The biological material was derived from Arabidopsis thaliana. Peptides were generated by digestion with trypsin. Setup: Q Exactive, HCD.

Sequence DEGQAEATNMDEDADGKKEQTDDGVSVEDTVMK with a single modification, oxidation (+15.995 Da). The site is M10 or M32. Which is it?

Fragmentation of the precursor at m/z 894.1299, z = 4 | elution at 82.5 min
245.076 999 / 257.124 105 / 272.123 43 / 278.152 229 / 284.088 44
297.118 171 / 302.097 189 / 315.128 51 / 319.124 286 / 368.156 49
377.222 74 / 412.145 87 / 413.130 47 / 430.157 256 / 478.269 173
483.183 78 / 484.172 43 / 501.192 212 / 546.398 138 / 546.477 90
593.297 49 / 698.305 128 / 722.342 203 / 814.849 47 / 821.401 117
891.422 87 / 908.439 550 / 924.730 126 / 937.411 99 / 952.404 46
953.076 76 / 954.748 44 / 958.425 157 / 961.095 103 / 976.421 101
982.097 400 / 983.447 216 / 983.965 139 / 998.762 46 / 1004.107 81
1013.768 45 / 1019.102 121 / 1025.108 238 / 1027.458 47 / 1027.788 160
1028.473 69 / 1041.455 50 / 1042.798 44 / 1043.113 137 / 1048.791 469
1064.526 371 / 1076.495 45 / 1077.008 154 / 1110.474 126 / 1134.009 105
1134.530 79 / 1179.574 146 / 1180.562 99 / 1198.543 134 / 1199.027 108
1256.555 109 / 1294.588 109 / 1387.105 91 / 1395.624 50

M10 accounts for y2 at 278.152, y8 at 908.439 and y10 at 1064.526, which M32 cannot do. The site of modification is M10; the peptide is DEGQAEATNM(+15.99)DEDADGKKEQTDDGVSVEDTVMK.

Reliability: high
Peak annotations: 245.08 = b2, 257.12 = internal-GQA, 272.12 = internal-AEA, 278.15 = y2, 284.09 = b3-H2O, 297.12 = internal-EGQ-H2O, 302.10 = b3, 315.13 = internal-EGQ, 377.22 = y3, 412.15 = b4-H2O, 413.13 = b4-NH3, 430.16 = b4, 478.27 = y4, 483.18 = b5-H2O, 484.17 = b5-NH3, 501.19 = b5, 593.30 = y5, 722.34 = y6, 821.40 = y7, 891.42 = y8-NH3, 908.44 = y8, 924.73 = y25+++, 958.43 = y26+++, 982.10 = y27+++, 1025.11 = y28+++, 1048.79 = y29+++, 1064.53 = y10, 1076.50 = y20++, 1110.47 = y31+++, 1134.01 = y21++, 1179.57 = y11, 1198.54 = y22++, 1294.59 = y12, 1395.62 = y13